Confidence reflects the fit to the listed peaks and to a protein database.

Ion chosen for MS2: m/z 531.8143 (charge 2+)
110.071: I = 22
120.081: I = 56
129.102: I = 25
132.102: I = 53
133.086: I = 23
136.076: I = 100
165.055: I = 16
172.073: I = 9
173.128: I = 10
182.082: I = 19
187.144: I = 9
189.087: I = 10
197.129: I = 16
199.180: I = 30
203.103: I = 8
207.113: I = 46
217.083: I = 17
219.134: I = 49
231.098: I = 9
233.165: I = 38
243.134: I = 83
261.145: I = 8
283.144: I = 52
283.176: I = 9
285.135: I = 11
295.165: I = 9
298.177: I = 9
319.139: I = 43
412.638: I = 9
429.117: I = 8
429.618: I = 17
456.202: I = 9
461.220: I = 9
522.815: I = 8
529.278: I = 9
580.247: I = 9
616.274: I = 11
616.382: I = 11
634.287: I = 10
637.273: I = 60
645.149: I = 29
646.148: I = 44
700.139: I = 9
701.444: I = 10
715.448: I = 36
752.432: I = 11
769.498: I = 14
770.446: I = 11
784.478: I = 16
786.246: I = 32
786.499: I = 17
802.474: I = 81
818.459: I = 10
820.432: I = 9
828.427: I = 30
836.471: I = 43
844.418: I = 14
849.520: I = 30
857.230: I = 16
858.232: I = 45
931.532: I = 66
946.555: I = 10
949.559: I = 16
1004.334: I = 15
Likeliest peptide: FLKINVSEL
P(correct): 0.95
Mods: none; Chemical formula: C50H83N11O14; Calculated monoisotopic mass: 1061.6121 Da; Matched intensity: 29%; Bond coverage: 4 of 8; From protein: Protein C-mannosyl-transferase DPY19L1 (DPY19L1, Q2PZI1); Residues: 329-337; Species: Homo sapiens; Observed mass: 1061.614 Da
Fragment assignments: [(243.134, "y2-H2O"), (802.474, "b7"), (931.532, "b8"), (120.081, "F immonium"), (132.102, "y1"), (233.165, "a2"), (715.448, "b6"), (784.478, "b7-H2O"), (616.382, "b5"), (522.815, "p-H2O 2+"), (261.145, "y2")]

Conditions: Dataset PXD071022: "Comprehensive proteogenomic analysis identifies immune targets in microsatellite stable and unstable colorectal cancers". Species sampled: Homo sapiens. Sample details: material: primary tumor tissue (colon); clinical group: colorectal adenocarcinoma; extract: HLA class I peptides (W6/32 immunoprecipitation). Protease treatment was omitted before the peptides were measured. The experiment used Orbitrap Ascend as its mass spectrometer.